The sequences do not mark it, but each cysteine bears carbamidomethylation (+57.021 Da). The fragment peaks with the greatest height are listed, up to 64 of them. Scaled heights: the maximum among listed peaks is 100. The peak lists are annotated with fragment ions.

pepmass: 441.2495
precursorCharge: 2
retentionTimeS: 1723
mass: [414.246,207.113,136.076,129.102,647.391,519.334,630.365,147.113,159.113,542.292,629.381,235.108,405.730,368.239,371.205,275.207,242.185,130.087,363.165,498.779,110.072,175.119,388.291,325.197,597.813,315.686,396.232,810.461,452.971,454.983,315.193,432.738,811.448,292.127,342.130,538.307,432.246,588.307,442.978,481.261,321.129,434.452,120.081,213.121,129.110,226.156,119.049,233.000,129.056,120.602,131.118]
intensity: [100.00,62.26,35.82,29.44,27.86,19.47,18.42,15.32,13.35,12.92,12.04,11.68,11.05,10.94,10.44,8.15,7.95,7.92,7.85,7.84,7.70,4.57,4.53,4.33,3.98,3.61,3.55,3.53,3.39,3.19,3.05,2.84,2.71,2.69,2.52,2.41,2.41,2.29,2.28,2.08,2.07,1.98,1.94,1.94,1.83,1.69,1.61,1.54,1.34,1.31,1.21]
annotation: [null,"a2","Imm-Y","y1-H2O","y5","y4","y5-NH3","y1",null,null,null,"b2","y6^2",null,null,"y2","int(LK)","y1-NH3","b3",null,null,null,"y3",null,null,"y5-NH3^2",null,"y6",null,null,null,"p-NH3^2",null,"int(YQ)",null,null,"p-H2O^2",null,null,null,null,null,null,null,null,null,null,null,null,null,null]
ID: AYQMLKK
How sure: 99%
Mods: none | Formula: C40H68N10O10S | Monoisotopic mass: 880.4841 Da | Precursor error: +0.4 ppm | Neutral mass: 880.484 Da | Order not fixed by the main ion series: none

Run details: The biological source of the sample is Homo sapiens. Fragmentation technique: HCD.